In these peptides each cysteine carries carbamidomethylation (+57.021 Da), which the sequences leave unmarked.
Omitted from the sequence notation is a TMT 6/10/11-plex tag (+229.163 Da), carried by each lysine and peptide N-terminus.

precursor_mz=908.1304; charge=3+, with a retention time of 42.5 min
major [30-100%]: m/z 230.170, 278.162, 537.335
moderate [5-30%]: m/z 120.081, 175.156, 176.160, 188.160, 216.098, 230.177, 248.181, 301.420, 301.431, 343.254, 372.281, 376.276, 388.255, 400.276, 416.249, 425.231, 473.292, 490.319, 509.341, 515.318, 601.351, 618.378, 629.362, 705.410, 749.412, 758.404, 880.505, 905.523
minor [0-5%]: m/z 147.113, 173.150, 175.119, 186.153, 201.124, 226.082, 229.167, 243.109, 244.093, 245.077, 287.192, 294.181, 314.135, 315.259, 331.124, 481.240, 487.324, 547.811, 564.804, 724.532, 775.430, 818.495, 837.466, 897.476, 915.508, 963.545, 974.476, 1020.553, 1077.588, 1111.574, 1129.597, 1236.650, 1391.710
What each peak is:
230.170: tag ion
705.410: y4
376.276: y1
490.319: y2
416.249: b1
905.523: y6
515.318: b2
618.378: y3
388.255: a1
601.351: y3-NH3
629.362: b3
473.292: y2-NH3
758.404: b4
564.804: b7(2+)
1020.553: y7
1111.574: b7-NH3
487.324: a2
897.476: b5-NH3
818.495: y5
331.124: SQD internal
974.476: y15-NH3(2+)
Match: WVNERVDEETSQDSLSQNK
Confidence: high
Molecular formula: C109[13C]8H186N30[15N]2O42; Calculated mass: 2721.3611 Da; Explained intensity: 48%; Bonds covered: 12 of 18; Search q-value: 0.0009; Source protein: Trimethylguanosine synthase (Tgs1, Q923W1); Observed mass: 2721.369 Da; Residues whose order the peaks leave open: R5-D7, E8-Q12

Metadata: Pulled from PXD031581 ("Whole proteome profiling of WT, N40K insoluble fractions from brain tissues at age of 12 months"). The sample was taken from Mus musculus. Sample conditions: run type: fraction series; material: hippocampus; time: 12 months of age; extract: RIPA-insoluble fraction (8 M urea, 2% SDS); tmt mix: wild type and N40K transgenic; fraction: 36. Cleavage enzyme: trypsin. Recorded with HCD fragmentation (instrument: Q Exactive HF).